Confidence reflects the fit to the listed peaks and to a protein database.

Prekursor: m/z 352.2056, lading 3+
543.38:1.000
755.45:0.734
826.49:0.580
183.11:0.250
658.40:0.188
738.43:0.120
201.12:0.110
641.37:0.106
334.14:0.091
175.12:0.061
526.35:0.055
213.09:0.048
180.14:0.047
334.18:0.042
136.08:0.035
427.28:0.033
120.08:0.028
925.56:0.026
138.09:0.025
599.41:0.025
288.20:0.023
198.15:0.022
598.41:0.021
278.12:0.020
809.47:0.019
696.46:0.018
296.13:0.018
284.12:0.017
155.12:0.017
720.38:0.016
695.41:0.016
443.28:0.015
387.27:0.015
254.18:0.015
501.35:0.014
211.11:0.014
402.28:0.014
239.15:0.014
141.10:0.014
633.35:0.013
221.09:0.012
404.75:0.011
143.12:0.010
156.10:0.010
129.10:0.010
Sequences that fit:
* EVAPDVRLR - almost certain
Modifications: none | Calculated monoisotopic mass: 1053.5931 Da | Error: +1.8 ppm | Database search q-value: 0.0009 | Protein match: Talin-1 (TLN1, Q9Y490) | Location: 2227-2235 | Species: Homo sapiens
What each peak is: y1 at 175.12, a2 at 201.12, b2-H2O at 211.11, internal-PD at 213.09, internal-APD at 284.12, y2 at 288.20, y7-H2O++ at 404.75, y3-NH3 at 427.28, y4-NH3 at 526.35, y4 at 543.38, y5-NH3 at 641.37, y5 at 658.40, y6-NH3 at 738.43, y6 at 755.45, y7-NH3 at 809.47, y7 at 826.49, y8 at 925.56

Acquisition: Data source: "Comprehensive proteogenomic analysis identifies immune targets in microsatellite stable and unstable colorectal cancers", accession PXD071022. Species: Homo sapiens. Sample details: material: primary tumor tissue (colon); clinical group: colorectal adenocarcinoma; extract: HLA class I peptides (W6/32 immunoprecipitation). Digestion enzyme: none used. Mass spectrometer used: Orbitrap Ascend.